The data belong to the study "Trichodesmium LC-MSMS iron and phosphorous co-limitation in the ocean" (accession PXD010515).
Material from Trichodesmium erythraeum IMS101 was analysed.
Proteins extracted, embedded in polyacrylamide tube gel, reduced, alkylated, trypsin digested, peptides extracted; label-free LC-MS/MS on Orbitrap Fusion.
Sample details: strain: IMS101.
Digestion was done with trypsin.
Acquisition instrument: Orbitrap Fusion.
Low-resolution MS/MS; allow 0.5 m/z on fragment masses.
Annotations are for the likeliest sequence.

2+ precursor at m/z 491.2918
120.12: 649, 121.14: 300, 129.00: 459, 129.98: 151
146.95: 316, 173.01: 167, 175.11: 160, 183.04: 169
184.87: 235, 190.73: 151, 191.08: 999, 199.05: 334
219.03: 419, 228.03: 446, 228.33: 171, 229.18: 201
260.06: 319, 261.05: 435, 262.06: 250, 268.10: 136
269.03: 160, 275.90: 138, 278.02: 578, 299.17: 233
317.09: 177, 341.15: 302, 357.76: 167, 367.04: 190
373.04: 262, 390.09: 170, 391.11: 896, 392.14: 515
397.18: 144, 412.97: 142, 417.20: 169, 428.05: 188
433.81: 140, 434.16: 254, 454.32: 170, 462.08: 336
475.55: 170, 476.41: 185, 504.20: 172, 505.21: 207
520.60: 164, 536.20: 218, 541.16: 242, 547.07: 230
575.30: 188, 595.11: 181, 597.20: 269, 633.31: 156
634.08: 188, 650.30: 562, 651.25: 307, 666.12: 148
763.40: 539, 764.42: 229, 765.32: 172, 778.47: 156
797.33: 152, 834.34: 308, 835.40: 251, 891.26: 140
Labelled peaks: 146.95 = y1 | 260.06 = y2 | 373.04 = y3 | 536.20 = y4 | 650.30 = y5 | 763.40 = y6 | 834.34 = y7 | 219.03 = b2 | 129.00 = y1-H2O | 428.05 = b4-H2O | 191.08 = a2 | 651.25 = y5+i | 764.42 = y6+i
Best match: FAINYLIK
Match probability: 99%
Other candidates: none close
Elemental formula: C49H76N10O11; Calculated mass: 980.5695 Da; Mass error: -0.5 ppm; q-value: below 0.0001; Protein match: Tetratricopeptide TPR_2 (Tery_3996, Q10XK5); Organism: Trichodesmium erythraeum; Precursor neutral mass: 980.569 Da